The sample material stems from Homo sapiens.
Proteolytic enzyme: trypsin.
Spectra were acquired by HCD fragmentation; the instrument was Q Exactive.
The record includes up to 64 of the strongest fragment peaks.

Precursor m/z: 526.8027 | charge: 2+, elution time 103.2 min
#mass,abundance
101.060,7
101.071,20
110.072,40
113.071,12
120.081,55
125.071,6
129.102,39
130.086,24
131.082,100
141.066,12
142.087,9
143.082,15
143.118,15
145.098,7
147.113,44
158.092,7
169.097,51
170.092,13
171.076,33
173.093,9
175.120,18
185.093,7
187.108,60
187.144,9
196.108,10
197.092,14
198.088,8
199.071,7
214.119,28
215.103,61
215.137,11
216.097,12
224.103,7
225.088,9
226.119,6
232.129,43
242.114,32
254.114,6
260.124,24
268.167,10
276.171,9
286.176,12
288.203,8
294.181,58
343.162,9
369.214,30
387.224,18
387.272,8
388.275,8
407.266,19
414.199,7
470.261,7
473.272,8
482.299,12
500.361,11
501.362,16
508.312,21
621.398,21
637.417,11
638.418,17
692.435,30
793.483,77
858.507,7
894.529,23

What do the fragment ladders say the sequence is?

The neutral mass calculated from the precursor m/z 526.8027 and charge 2+ is 1051.591 Da.

y series, C-terminal residue first, counted from water plus a proton (19.018):
y1 147.113: +128.095 = K
y2 294.181: +147.068 = F
y3 407.266: +113.085 = L/I
y4 508.312: +101.046 = T
y5 621.398: +113.086 = L/I
y6 692.435: +71.037 = A
y7 793.483: +101.048 = T
y8 894.529: +101.046 = T
Delta (MH+ - last y): 158.07 = T with the terminal +57.02

For the matched peptide, [Carbamidomethyl]-TTTALTIFK, the calculated mass is 1051.591 Da. The mass differences alone cannot distinguish L from I.

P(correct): 0.85
What each peak is: a1 at 131.082 | y7 at 793.483 | y2 at 294.181 | immonium F at 120.081 | y1 at 147.113 | a2 at 232.129 | y1-H2O at 129.102 | b2-H2O at 242.114 | y6 at 692.435 | b2 at 260.124 | y1-NH3 at 130.086 | y8 at 894.529 | y4 at 508.312 | y5 at 621.398 | y3 at 407.266 | internal TTAL at 387.224 | internal TAL at 286.176 | internal LT at 215.137 | internal TAL-H2O at 268.167 | b3-H2O at 343.162 | internal TA at 173.093 | y2-H2O at 276.171 | internal LT-CO at 187.144 | b4-H2O at 414.199 | internal TA-CO at 145.098